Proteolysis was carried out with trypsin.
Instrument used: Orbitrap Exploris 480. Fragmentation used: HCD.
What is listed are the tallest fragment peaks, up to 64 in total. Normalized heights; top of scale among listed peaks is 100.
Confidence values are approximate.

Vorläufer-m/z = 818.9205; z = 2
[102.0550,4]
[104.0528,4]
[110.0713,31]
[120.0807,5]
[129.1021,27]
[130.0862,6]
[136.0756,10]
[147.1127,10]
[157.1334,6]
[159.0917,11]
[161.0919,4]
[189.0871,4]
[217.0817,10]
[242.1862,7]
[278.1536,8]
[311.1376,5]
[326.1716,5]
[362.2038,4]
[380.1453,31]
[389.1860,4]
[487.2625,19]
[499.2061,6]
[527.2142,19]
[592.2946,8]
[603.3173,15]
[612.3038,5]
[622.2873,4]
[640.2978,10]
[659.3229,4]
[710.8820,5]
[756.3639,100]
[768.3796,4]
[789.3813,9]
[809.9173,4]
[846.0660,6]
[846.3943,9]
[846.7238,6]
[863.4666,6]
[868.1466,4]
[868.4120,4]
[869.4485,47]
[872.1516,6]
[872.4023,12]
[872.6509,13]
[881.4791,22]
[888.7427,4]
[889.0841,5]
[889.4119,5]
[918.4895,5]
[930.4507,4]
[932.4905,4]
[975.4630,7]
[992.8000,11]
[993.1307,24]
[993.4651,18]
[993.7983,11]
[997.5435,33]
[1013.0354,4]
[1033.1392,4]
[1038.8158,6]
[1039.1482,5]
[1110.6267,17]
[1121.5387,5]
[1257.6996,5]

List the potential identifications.
1. SEYFLKLPGDSQPR (confidence 99%)

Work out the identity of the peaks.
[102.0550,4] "imm(E)"
[104.0528,4] "none"
[110.0713,31] "none"
[120.0807,5] "imm(F)"
[129.1021,27] "none"
[130.0862,6] "none"
[136.0756,10] "imm(Y)"
[147.1127,10] "none"
[157.1334,6] "none"
[159.0917,11] "none"
[161.0919,4] "none"
[189.0871,4] "a2+"
[217.0817,10] "b2+"
[242.1862,7] "internal LK"
[278.1536,8] "none"
[311.1376,5] "internal YF"
[326.1716,5] "none"
[362.2038,4] "none"
[380.1453,31] "b3+"
[389.1860,4] "none"
[487.2625,19] "y4+"
[499.2061,6] "none"
[527.2142,19] "b4+"
[592.2946,8] "none"
[603.3173,15] "none"
[612.3038,5] "a5+"
[622.2873,4] "b5-H2O+"
[640.2978,10] "b5+"
[659.3229,4] "none"
[710.8820,5] "y12++"
[756.3639,100] "y7+"
[768.3796,4] "none"
[789.3813,9] "none"
[809.9173,4] "precursor-H2O++"
[846.0660,6] "none"
[846.3943,9] "none"
[846.7238,6] "none"
[863.4666,6] "b7-H2O+"
[868.1466,4] "none"
[868.4120,4] "none"
[869.4485,47] "y8+"
[872.1516,6] "none"
[872.4023,12] "none"
[872.6509,13] "none"
[881.4791,22] "b7+"
[888.7427,4] "none"
[889.0841,5] "none"
[889.4119,5] "none"
[918.4895,5] "none"
[930.4507,4] "none"
[932.4905,4] "none"
[975.4630,7] "none"
[992.8000,11] "none"
[993.1307,24] "none"
[993.4651,18] "none"
[993.7983,11] "none"
[997.5435,33] "y9+"
[1013.0354,4] "none"
[1033.1392,4] "none"
[1038.8158,6] "none"
[1039.1482,5] "none"
[1110.6267,17] "y10+"
[1121.5387,5] "none"
[1257.6996,5] "y11+"

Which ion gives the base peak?
At m/z 756.3639: y7+, corresponding to the last 7 residues (PGDSQPR), charge 1+.

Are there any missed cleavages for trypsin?
1, namely after K6.